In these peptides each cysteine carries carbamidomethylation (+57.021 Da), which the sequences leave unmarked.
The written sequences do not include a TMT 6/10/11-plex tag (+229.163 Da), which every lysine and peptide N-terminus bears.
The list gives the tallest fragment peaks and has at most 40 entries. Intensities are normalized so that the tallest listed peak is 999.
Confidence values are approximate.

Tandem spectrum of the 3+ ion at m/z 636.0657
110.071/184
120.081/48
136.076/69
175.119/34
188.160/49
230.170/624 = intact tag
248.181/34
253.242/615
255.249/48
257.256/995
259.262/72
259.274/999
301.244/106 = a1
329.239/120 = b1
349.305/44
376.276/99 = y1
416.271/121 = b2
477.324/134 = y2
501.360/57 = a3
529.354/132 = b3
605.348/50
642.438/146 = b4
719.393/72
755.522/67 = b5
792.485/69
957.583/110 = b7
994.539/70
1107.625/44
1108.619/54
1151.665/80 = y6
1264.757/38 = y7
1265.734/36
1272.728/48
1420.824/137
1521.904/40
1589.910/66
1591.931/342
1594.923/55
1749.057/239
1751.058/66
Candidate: VSLILSDKDTK [99%]
Formula: C77[13C]12H155N16[15N]3O25 | Calculated mass: 1905.1755 Da | Share of listed intensity explained: 29% | From protein: protein-glutamine gamma-glutamyltransferase (MGAL_10B019005, A0A8B6HHP6) | Location: 145-155

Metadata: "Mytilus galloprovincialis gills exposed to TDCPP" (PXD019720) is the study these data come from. Biological source: Mytilus galloprovincialis. The sample: run type: fraction series; material: gills; mixed conditions: control, solvent control (acetone) and TDCPP 10 µg/L at 7 and 28 days; extract: high pH reversed-phase peptide fraction; fraction: fraction 7. Enzyme used for proteolysis: trypsin. The peptides were measured on LTQ Orbitrap Elite.